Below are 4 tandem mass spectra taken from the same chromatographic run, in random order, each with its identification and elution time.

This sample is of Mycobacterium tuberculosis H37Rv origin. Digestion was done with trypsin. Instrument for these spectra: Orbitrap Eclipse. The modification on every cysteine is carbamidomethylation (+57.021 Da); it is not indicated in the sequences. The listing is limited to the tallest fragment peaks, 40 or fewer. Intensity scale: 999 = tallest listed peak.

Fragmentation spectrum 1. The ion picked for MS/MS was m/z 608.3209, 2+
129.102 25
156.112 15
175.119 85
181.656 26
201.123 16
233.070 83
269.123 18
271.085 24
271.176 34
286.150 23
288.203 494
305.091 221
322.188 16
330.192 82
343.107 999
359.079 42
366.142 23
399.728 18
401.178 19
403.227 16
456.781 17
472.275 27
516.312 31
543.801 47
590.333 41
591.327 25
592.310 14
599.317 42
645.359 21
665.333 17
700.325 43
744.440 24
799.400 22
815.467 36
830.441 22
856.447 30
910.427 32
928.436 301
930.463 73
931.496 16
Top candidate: ERDAVELDLR
Probability: 0.99
Annotated peaks:
288.203,y2
928.436,b8
175.119,y1
543.801,y9^2
700.325,b6
599.317,precursor-18^2
815.467,y7
271.176,y2-17
910.427,b8-18
516.312,y4
744.440,y6
286.150,b2
645.359,y5
401.178,b3
269.123,b2-17
399.728,y7-17^2
403.227,y3
Retention time: 59.3 min

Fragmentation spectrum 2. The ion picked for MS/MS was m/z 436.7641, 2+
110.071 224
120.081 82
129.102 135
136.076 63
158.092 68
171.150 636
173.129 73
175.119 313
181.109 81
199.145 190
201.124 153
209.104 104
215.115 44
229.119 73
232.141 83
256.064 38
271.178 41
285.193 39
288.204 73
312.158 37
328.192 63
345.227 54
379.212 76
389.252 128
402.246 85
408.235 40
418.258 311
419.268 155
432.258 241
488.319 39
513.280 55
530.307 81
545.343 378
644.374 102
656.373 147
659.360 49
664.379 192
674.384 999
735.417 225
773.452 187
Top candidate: VVELSLGR
Probability: 0.99
Annotated peaks:
674.384,y6
171.150,a2
545.343,y5
175.119,y1
432.258,y4
199.145,b2
773.452,y7
201.124,internal LS
656.373,y6-18
232.141,y2
173.129,internal LS-28
229.119,internal VE
158.092,y1-17
345.227,y3
215.115,y2-17
Retention time: 66.4 min

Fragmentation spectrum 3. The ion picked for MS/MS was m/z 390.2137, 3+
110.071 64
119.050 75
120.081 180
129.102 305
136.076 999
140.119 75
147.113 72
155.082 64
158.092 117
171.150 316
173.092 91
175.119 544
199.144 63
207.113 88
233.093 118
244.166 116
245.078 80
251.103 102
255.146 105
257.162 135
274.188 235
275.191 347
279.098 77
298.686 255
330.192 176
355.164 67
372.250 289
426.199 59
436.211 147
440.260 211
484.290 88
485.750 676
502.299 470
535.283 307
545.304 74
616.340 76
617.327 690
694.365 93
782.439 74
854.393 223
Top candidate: VVVCDRPAPR
Probability: 0.99
Annotated peaks:
485.750,y8^2
175.119,y1
171.150,a2
535.283,y9^2
298.686,y5^2
854.393,y7-17
440.260,y4
436.211,y7^2
158.092,y1-17
255.146,y2-17
694.365,y6-17
199.144,b2
Retention time: 31.6 min

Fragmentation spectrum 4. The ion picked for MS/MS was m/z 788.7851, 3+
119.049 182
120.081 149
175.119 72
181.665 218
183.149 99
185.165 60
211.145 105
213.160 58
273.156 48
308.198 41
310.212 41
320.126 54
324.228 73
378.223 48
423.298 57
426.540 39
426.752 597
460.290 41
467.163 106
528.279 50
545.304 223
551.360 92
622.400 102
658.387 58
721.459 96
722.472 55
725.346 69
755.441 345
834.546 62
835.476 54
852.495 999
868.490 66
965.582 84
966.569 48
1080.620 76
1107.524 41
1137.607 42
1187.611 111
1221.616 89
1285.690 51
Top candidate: VLPLLGGLAVM[Oxidation]FGDLPPLPTTAR
Probability: 0.99
Annotated peaks:
852.495,y8
426.752,y8^2
755.441,y7
545.304,y5
120.081,Imm-F
467.163,internal M[Oxidation]FGD
211.145,internal LP
183.149,internal LP-28
965.582,y9
1080.620,y10
324.228,internal LPL
175.119,y1
834.546,b9
185.165,a2
213.160,b2
658.387,y6
423.298,b4
320.126,internal FGD
835.476,y8-17
528.279,y5-17
273.156,y5^2
378.223,y7^2
308.198,internal LPP
310.212,b3
Retention time: 125.7 min